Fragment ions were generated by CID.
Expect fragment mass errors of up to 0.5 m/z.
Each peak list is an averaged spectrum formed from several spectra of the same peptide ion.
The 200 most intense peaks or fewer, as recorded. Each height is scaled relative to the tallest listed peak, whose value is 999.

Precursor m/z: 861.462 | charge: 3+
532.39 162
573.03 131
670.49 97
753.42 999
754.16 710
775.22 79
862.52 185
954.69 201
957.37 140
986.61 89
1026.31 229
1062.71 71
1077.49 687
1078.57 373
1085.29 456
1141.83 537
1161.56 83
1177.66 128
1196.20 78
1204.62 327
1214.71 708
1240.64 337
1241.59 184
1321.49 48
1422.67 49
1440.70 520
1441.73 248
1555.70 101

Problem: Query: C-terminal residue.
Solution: R = arginine.

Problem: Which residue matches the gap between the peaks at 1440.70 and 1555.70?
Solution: It works out to 115.00, which fits aspartate (D) (residue mass 115.03).

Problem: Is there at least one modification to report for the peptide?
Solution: Yes. Modification list: a TMT 6/10/11-plex tag on the N-terminus and a TMT 6/10/11-plex tag on K6.

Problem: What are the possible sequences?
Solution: (+229.16)-ALAGQK(+229.16)DEAYFAANAAAQASR (confidence 0.99)

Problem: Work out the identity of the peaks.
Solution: {"753.42": "b10²⁺", "1077.49": "y11", "1141.83": "y20²⁺", "1440.70": "y14", "1085.29": "y19²⁺", "1078.57": "y11+i", "1240.64": "y12", "1204.62": "b20²⁺", "1441.73": "y14+i", "1026.31": "b16²⁺", "1241.59": "y12+i", "532.39": "y5", "957.37": "y16²⁺", "1555.70": "y15", "670.49": "b5", "1161.56": "b19²⁺", "1422.67": "y14-H2O"}

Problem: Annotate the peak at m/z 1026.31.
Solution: m/z 1026.31 is due to b16²⁺, that is, the first 16 residues (ALAGQKDEAYFAANAA), charge 2+.

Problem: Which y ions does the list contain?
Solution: y5, y11, y12, y14, y15, y16, y19 and y20.

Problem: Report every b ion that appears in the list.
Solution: b5, b10, b16, b19 and b20.